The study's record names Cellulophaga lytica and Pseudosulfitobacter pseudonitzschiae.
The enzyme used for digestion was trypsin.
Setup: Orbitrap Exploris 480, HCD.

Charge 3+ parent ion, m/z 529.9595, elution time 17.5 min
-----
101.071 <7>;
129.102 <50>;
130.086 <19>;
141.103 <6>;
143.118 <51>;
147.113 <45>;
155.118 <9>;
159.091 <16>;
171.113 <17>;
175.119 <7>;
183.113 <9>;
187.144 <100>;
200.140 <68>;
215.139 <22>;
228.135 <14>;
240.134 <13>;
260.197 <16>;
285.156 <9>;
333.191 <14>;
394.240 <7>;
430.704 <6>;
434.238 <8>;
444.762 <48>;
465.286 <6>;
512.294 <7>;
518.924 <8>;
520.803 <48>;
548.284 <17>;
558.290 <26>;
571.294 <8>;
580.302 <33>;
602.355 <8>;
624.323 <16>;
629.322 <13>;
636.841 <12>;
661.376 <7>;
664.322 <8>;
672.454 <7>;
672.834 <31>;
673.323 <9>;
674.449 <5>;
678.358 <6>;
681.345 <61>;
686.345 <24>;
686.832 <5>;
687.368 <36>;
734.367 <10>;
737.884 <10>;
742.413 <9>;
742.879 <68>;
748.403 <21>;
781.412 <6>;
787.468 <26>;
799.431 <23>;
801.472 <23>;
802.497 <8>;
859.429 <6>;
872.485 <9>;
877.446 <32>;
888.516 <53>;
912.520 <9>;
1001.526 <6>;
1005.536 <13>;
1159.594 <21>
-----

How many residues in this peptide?
Number of residues: 15.

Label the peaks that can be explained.
y1 +K 147.113, y5 558.290, y8 +SVK 872.485, y9 +E 1001.526, y11 +GT 1159.594, y11^2 580.302, y12^2 +I 636.841, y13^2 +T 687.368, b2 +TI 215.139, y1-H2O 129.102, y1-NH3 130.086, y11-H2O^2 571.294, y13-H2O^2 678.358, a2 187.144, Q immonium 101.071

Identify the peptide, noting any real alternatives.
TITIGTESVKPGQEK [0.99]
Probably mixed in: NINNQKESLNTWK/3 at m/z 530.27, with b2 228.135, y2 333.191, y3 434.238, y4 548.284, y6 748.403, y7 877.446, y8 1005.536